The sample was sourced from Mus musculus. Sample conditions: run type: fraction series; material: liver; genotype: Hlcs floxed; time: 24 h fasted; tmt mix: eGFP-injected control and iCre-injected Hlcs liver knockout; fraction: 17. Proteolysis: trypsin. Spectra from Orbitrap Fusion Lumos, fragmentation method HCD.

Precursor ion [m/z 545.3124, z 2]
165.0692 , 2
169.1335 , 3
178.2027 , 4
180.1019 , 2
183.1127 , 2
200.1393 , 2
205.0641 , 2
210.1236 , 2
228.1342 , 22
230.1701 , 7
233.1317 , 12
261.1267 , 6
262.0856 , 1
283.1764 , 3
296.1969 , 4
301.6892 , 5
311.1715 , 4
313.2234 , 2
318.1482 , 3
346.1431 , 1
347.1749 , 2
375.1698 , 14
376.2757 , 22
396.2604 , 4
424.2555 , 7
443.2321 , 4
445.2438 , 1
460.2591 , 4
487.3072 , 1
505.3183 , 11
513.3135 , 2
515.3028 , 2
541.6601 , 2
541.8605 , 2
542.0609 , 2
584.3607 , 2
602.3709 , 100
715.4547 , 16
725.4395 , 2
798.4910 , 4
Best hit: GGIM[Oxidation]LPEK[TMT6plex]
Posterior probability: 99%
Mods: oxidation on M4 and a TMT 6/10/11-plex tag on K8
Molecular formula: C45[13C]4H85N10[15N]O14S
Theoretical neutral mass: 1088.6103 Da
Matched intensity: 81%
Cleavages seen: 5 of 7
Precursor neutral mass: 1088.610 Da
Fragment ions:
200.1393 → a3
210.1236 → b3-H2O
228.1342 → b3
230.1701 → cleaved tag
233.1317 → internal IM[Oxidation]-CO
261.1267 → internal IM[Oxidation]
311.1715 → b4-CH4SO
318.1482 → internal GIM[Oxidation]
347.1749 → a4
375.1698 → b4
376.2757 → y1
424.2555 → b5-CH4SO
487.3072 → y2-H2O
505.3183 → y2
513.3135 → precursor-CH4SO^2+
584.3607 → y3-H2O
602.3709 → y3
715.4547 → y4
798.4910 → y5-CH4SO